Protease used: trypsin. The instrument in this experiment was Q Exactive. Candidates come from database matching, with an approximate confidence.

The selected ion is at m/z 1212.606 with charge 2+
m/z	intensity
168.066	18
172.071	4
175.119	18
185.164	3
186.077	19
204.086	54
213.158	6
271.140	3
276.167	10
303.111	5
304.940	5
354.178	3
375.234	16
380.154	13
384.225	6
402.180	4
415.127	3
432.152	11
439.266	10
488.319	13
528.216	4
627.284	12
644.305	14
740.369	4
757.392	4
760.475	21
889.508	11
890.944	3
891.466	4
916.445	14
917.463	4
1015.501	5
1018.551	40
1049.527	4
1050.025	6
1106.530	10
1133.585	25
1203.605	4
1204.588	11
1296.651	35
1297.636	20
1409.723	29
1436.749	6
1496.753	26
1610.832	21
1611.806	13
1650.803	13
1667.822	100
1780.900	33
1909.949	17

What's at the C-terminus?
Arginine, R.

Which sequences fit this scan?
VLNGMEIGNSLYDEEGSKIVTR
Confidence: high, 99%

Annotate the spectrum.
internal-NG at 172.071, y1 at 175.119, a2 at 185.164, b2 at 213.158, y2 at 276.167, internal-NGM at 303.111, y3 at 375.234, b4 at 384.225, internal-NGME at 432.152, y4 at 488.319, b6-NH3 at 627.284, b6 at 644.305, b7-NH3 at 740.369, b7 at 757.392, y7 at 760.475, y8 at 889.508, y16^2 at 890.944, b10 at 1015.501, y9 at 1018.551, y19^2 at 1049.527, y19^2 iso1 at 1050.025, y20^2 at 1106.530, y10 at 1133.585, precursor-H2O^2 at 1203.605, y11 at 1296.651, y12 at 1409.723, y13 at 1496.753, y15-NH3 at 1650.803, y15 at 1667.822, y16 at 1780.900, y17 at 1909.949

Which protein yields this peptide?
Phosphoglycerate kinase (DPMN_103136, A0A9D4H9A4), residues 245 to 266.